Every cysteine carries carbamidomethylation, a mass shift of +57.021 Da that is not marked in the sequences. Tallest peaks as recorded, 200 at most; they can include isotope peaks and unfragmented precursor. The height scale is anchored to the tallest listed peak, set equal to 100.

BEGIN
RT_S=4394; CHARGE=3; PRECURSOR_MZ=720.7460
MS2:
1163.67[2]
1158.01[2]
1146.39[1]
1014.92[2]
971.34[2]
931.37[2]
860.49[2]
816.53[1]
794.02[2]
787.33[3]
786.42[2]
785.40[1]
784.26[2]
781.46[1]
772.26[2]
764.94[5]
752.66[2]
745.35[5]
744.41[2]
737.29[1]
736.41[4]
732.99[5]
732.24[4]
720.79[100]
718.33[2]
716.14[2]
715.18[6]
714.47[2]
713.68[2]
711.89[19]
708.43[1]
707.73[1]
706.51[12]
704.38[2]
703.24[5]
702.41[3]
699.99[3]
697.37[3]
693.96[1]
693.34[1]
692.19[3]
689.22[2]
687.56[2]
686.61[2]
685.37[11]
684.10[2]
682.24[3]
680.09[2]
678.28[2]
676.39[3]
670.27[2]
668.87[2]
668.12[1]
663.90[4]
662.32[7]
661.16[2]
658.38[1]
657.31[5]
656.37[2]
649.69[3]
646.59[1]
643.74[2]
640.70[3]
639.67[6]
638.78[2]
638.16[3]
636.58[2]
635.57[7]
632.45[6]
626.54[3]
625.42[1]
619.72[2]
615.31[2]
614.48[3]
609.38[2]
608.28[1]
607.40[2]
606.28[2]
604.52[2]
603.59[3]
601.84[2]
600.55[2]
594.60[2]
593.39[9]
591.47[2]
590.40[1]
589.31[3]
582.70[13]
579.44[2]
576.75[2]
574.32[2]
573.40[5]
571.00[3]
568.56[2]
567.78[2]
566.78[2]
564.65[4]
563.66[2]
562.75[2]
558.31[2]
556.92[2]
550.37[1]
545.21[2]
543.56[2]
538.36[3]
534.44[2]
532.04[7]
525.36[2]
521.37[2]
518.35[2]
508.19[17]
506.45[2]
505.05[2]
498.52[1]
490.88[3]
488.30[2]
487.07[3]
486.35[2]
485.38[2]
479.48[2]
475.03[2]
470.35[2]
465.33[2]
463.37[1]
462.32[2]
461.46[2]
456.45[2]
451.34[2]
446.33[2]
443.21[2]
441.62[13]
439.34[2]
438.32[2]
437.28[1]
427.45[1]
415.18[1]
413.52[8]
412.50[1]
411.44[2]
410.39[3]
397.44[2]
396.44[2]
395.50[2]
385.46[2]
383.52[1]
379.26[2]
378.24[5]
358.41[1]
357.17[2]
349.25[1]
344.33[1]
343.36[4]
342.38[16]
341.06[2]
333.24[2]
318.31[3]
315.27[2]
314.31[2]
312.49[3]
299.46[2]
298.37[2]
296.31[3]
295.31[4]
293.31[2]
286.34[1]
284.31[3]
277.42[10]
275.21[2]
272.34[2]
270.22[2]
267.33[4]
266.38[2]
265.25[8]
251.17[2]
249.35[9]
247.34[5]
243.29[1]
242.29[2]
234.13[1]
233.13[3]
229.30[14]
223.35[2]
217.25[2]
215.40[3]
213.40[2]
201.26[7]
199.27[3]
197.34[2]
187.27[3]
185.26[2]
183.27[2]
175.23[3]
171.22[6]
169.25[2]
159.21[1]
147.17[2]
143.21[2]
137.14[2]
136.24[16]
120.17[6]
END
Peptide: VELVPPTPAEIPTAIQSVKK[+43.0058]
Est. probability: 60%
Also possible: VELVPPTPAEIPTAIQSVK[+43.0058]K (prob. 30%)
The site of the modification is ambiguous.
Protein: ATP synthase F(0) complex subunit g, mitochondrial (Atp5mg, Q9CPQ8) | Protein positions: 36-55
Ion assignments (top candidate):
ion	m/z
y2	318.31
y5	632.45
y10++	564.65
b2	229.30
b3	342.38
b6	635.57
a2	201.26
a3	314.31
b6 iso1	636.58

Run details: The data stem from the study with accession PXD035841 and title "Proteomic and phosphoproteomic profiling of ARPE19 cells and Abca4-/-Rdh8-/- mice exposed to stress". Species in the dataset: Homo sapiens and Mus musculus. The sample: genotype: Abca4-/-Rdh8-/- double knockout; material: retina. Digestion: trypsin. Peptides were fragmented with HCD and the spectra were recorded on Orbitrap Fusion Lumos. Fragments were measured at unit resolution, so match them within 0.5 m/z.